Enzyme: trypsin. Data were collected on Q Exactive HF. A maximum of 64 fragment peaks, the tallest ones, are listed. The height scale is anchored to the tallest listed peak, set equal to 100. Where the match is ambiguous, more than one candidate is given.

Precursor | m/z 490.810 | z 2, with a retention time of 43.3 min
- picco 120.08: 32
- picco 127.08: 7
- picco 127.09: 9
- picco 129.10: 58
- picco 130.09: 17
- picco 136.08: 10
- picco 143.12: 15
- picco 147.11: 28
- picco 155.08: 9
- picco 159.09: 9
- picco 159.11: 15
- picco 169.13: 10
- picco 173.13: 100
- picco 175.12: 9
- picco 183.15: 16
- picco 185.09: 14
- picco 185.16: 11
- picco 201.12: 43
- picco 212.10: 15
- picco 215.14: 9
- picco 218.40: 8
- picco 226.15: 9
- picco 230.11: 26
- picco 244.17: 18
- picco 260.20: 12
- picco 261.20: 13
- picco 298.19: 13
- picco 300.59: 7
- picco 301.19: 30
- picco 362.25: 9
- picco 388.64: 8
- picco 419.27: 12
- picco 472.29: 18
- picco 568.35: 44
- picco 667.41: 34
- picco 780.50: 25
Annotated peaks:
| m/z | ion |
|---|---|
| 147.11 | y1 +K |
| 244.17 | y2 +P |
| 301.19 | y3 +G |
| 568.35 | y6 +GPI |
| 667.41 | y7 +V |
| 780.50 | y8 +I |
| 201.12 | b2 +TV |
| 129.10 | y1-H2O |
| 130.09 | y1-NH3 |
| 226.15 | y2-H2O |
| 173.13 | a2 |
| 127.09 | internal GP-CO |
| 155.08 | internal GP |
Best candidate: TVIVGPIGPK - very high
PTMs: none | Chemical formula: C46H81N11O12 | Theoretical neutral mass: 979.6066 Da | Matched intensity: 59% | Bond coverage: 6 of 9 | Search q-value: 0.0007 | Observed mass: 979.605 Da | Residues the ladder does not order: T1-V2, G5-I7